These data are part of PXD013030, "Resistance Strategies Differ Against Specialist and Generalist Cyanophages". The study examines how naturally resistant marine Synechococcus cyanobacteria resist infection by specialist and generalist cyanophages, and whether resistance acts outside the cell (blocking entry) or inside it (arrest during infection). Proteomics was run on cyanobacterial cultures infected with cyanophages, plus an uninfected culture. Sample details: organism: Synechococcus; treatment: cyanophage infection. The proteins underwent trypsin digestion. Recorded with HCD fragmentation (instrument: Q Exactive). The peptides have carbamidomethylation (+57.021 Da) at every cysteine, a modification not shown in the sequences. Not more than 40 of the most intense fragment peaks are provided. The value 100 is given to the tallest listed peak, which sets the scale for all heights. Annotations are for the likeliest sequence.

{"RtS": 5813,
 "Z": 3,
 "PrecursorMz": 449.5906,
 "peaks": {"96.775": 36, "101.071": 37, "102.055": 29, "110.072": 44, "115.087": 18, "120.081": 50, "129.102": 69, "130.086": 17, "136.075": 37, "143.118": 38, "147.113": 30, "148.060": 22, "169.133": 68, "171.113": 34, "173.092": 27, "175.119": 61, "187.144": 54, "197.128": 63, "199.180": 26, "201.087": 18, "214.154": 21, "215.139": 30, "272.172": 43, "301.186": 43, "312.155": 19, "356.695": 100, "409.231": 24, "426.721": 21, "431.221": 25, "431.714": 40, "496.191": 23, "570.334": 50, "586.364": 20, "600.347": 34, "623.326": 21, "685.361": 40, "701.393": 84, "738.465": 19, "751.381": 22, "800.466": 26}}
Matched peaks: 175.119 (y1+); 272.172 (y2+); 409.231 (y3+); 623.326 (y5+); 751.381 (y6+); 431.221 (y7-H2O++); 431.714 (y7-NH3++); 101.071 (a1+); 214.154 (a2+); 110.072 (imm(H))
Peptide matches:
#1 QILIQQDVHPR	secure, 99%
Calculated mass: 1345.7466 Da; Explained intensity: 23%